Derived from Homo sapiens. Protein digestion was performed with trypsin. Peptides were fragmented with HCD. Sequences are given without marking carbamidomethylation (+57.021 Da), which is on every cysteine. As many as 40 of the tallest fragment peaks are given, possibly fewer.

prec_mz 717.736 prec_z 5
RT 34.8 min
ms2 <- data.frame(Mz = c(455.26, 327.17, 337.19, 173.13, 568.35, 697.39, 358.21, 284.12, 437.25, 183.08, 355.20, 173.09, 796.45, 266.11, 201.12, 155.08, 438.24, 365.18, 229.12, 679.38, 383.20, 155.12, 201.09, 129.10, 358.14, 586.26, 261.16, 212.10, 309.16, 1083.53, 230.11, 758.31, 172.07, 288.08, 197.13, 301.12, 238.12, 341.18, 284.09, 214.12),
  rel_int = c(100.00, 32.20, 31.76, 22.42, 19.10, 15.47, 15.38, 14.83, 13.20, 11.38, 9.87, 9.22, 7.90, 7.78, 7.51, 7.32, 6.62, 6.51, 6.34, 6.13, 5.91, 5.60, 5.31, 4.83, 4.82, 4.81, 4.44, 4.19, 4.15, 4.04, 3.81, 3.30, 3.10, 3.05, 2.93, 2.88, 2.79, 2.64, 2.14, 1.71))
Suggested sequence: EATVNGEENGAHEINNHSKPMEIDGDVEIPPNK
Certainty: highly likely, 90%
Modified residues: none | Formula: C149H234N44O57S | Explained intensity: 73% | Protein's organism: Homo sapiens | Order not fixed by the main ion series: E1-A2, T3-I23, D24-D26, N32-K33
Fragment annotation: 129.10 (y(1)-H2O); 172.07 (int NG); 173.09 (a(2)); 173.13 (int TV-CO); 183.08 (b(2)-H2O); 201.09 (b(2)); 201.12 (int TV); 212.10 (int PN); 214.12 (int VN); 229.12 (int ID); 261.16 (y(2)); 284.12 (b(3)-H2O); 288.08 (int DGD); 301.12 (int NGE); 309.16 (int PPN); 341.18 (y(3)-NH3); 358.14 (int PME); 358.21 (y(3)); 383.20 (b(4)-H2O); 437.25 (y(4)-H2O); 438.24 (y(4)-NH3); 455.26 (y(4)); 568.35 (y(5)); 586.26 (int PMEID); 679.38 (y(6)-H2O); 697.39 (y(6)); 796.45 (y(7)); 1083.53 (y(10))